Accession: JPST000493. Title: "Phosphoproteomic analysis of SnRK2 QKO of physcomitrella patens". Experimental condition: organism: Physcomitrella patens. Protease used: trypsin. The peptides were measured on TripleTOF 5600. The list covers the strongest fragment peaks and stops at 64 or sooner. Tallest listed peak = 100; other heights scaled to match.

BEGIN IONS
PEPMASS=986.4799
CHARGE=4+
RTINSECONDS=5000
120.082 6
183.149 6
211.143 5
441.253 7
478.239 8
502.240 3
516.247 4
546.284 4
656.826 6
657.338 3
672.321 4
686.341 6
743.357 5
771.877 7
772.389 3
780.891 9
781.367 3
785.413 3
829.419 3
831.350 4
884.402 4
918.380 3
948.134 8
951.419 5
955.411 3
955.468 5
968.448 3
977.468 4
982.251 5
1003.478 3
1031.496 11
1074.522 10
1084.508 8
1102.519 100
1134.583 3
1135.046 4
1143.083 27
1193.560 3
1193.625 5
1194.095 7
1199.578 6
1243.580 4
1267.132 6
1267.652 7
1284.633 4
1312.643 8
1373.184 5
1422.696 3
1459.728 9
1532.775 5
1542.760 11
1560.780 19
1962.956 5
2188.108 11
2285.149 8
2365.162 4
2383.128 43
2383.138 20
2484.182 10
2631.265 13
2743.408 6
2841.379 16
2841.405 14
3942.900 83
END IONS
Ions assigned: b10 = 1102.519, precursor = 3942.900, y23 = 2383.128, y23-H3PO4(2+) = 1143.083, b14 = 1560.780, y27 = 2841.379, y25 = 2631.265, b9 = 1031.496, y22-H3PO4 = 2188.108, b14-H2O = 1542.760, a10 = 1074.522, y24 = 2484.182, b14(2+) = 780.891, b13 = 1459.728, y23-H3PO4 = 2285.149, b10-H2O = 1084.508, b12 = 1312.643, b14-H2O(2+) = 771.877, b11 = 1199.578, b12(2+) = 656.826, int(PI-CO) = 183.149, y25-H3PO4(2+) = 1267.132, b26-H2O = 2743.408, imm(F) = 120.082, int(PI) = 211.143, y20-H3PO4 = 1962.956, y7-H3PO4 = 743.357, a14 = 1532.775, y24-H3PO4(2+) = 1193.625, y22-NH3(2+) = 1135.046, y6-H3PO4 = 672.321, b7 = 831.350, y4 = 546.284, y23-H2O = 2365.162, b9(2+) = 516.247, y15-H3PO4 = 1422.696, b15(2+) = 829.419, b14-NH3(2+) = 772.389, b8 = 918.380
Top candidate: FPGRDEESLAPIFTPPQSVTRPSPPGNGGIAGS[+79.9663]FHSR
Chance of being right: 0.70
Could also be: FPGRDEESLAPIFTPPQSVTRPSPPGNGGIAGSFHS[+79.9663]R, 0.15
Observed mass: 3941.890 Da